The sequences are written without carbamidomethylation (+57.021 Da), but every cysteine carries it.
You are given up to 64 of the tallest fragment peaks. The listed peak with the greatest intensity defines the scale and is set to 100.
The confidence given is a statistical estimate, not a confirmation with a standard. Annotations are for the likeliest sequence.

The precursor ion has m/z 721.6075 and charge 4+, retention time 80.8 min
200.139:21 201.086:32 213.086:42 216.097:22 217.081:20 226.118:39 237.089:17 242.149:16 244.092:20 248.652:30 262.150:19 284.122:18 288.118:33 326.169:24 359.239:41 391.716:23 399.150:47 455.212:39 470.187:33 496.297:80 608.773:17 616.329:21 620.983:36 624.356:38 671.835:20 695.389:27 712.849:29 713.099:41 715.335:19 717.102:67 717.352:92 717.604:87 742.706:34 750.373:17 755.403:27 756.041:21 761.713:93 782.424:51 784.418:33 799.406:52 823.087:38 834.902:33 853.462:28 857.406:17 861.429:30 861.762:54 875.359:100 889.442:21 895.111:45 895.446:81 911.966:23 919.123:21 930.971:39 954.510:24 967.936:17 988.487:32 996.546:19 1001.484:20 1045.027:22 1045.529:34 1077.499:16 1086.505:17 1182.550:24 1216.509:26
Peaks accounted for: 359.239 [y3+ +ALR] | 496.297 [y4+ +H] | 248.652 [y4++] | 624.356 [y5+ +Q] | 695.389 [y6+ +A] | 782.424 [y7+ +S] | 391.716 [y7++] | 853.462 [y8+ +A] | 954.510 [y9+ +T] | 930.971 [y16++] | 620.983 [y16+++] | 988.487 [y17++ +D] | 1045.027 [y18++ +L] | 742.706 [y19+++ +H] | 761.713 [y20+++ +G] | 799.406 [y21+++ +I] | 823.087 [y22+++ +A] | 861.429 [y23+++ +D] | 895.111 [y24+++ +T] | 201.086 [b2+ +EA] | 284.122 [b3-H2O+] | 399.150 [b4-H2O+] | 470.187 [b5-H2O+] | 1086.505 [b20-NH3++] | 717.102 [p-H2O++++] | 717.352 [p-NH3++++] | 217.081 [int TD] | 242.149 [int AIG] | 288.118 [int ATD] | 717.604 [p-NH3++++ M+1] | 861.762 [y23+++ M+1] | 895.446 [y24+++ M+1] | 1045.529 [y18++ M+1]
Shortlist:
1. EATDAIGHLDHQQREDITASAQHALR (99%)
Calculated monoisotopic mass: 2882.4019 Da
Matched intensity: 63%
Cleavages seen: 16 of 25
From protein: Interleukin enhancer binding factor 3b (ILF3, A0A671Y3T2)
Protein's organism: Sparus aurata
Observed mass: 2882.401 Da

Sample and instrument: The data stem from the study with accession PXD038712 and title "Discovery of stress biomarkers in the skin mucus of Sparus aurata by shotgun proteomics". Origin (species): Sparus aurata. Sample conditions: material: skin mucus; treatment: hypoxia. Protease used: trypsin. Tandem mass spectra were obtained on Q Exactive.